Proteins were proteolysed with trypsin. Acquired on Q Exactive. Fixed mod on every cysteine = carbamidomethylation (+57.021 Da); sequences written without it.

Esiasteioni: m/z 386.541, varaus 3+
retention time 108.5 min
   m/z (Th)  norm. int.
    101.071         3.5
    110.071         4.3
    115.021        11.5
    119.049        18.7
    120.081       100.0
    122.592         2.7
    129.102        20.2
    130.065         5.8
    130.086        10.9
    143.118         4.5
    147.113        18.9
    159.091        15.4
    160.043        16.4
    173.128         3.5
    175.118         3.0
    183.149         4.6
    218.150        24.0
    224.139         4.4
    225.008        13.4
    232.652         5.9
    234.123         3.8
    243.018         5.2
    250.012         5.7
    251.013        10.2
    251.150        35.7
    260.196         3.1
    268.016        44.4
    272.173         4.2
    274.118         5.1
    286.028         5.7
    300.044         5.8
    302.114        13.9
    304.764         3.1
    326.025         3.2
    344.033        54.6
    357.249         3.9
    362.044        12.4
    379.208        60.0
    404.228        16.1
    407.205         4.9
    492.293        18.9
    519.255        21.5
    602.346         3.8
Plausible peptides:
1) IHQLFDWAK - 50%
2) IHQIFDWAK - 50%
Identified fragments (top candidate):
y(1): 147.113
y(2): 218.150
y(3): 404.228
y(4): 519.255
b(2): 251.150
b(3): 379.208
b(4): 492.293
y(1)-18: 129.102
y(1)-17: 130.086
internal-DW-28: 274.118
internal-DW: 302.114
imm Q: 101.071
imm H: 110.071
imm F: 120.081
imm W: 159.091